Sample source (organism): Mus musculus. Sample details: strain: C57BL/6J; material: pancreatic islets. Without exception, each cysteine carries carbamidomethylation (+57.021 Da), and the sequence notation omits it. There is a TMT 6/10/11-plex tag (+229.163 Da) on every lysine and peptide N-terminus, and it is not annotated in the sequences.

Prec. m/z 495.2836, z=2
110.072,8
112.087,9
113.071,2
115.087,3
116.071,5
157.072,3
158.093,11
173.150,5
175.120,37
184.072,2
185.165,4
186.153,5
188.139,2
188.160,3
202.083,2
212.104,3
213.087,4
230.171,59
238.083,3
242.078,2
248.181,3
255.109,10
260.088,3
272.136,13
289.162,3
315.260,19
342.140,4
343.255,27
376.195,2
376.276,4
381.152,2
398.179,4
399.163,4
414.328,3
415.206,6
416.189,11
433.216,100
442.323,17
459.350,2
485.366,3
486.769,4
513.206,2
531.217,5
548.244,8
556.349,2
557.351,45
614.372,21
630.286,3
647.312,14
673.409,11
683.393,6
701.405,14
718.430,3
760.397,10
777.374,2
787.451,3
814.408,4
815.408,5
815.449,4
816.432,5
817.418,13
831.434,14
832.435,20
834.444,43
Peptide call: LVN[Deamidated]GSNR 99%
Modifications: deamidation on N3
Intensity explained: 69%
Bonds covered: 6 of 6
Protein: Scavenger receptor cysteine-rich domain-containing protein DMBT1 (Dmbt1, Q60997)
Position in protein: 1512-1518
Organism: Mus musculus
Order not shown by the fragments: none
Fragment matches:
* 175.120 = y1
* 289.162 = y2
* 376.195 = y3
* 433.216 = y4
* 548.244 = y5
* 647.312 = y6
* 343.255 = b1
* 442.323 = b2
* 557.351 = b3
* 614.372 = b4
* 701.405 = b5
* 815.449 = b6
* 158.093 = y1-17
* 272.136 = y2-17
* 415.206 = y4-18
* 416.189 = y4-17
* 531.217 = y5-17
* 630.286 = y6-17
* 683.393 = b5-18
* 315.260 = a1
* 414.328 = a2
* 673.409 = a5
* 787.451 = a6
* 486.769 = parent-17^2
* 184.072 = SN-18 internal
* 202.083 = SN internal
* 242.078 = N[Deamidated]GS-18 internal
* 260.088 = N[Deamidated]GS internal
* 112.087 = immonium R-17
* 230.171 = whole tag